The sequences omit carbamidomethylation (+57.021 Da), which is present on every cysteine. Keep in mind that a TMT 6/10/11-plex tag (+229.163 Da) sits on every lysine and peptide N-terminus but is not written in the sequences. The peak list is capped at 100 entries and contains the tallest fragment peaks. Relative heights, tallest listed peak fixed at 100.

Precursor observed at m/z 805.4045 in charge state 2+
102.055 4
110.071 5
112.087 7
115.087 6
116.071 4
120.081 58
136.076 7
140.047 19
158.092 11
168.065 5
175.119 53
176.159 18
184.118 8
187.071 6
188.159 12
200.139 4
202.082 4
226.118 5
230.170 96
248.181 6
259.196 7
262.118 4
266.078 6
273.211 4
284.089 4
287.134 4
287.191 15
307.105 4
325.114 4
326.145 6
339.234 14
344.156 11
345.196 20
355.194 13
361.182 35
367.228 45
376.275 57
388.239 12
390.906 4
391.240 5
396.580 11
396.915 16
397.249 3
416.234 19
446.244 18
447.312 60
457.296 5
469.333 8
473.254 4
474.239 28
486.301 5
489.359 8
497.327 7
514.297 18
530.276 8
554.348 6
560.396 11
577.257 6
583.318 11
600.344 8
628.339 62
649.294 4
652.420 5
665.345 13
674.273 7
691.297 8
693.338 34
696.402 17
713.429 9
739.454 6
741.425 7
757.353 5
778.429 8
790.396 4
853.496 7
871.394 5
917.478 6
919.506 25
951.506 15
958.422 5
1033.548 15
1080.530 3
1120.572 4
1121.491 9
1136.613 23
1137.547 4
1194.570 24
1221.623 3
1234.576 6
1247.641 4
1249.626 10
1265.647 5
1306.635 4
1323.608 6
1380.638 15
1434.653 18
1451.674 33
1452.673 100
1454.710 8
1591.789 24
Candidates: {"GEGGYLINSEGER": "secure"}
Error: -0.1 ppm
Bonds covered: 11 of 12
Protein: succinate dehydrogenase (NEMVEDRAFT_v1g113343, A7SCJ3)
Precursor neutral mass: 1608.794 Da
Order not fixed by the main ion series: none
Ions assigned: 230.170 is tag ion, 175.119 is y1, 361.182 is y3, 693.338 is b5, 919.506 is b7, 1194.570 is y11, 416.234 is b2, 1033.548 is b8, 287.191 is b1, 665.345 is a5, 388.239 is a2, 158.092 is y1-NH3, 344.156 is y3-NH3, 1249.626 is b10, 530.276 is b4, 691.297 is y6, 112.087 is R-NH3 immonium, 136.076 is Y immonium, 674.273 is y6-NH3, 259.196 is a1, 577.257 is y5, 1323.608 is y12, 102.055 is E immonium, 473.254 is b3, 1306.635 is b11, 287.134 is y2-NH3, 1120.572 is b9, 1137.547 is y10, 1080.530 is y9, 1221.623 is a10

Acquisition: The origin of the sample is Nematostella vectensis. Sample conditions: material: decellularized mesoglea (extracellular matrix). Digestion enzyme: trypsin. The spectra were recorded on Q Exactive.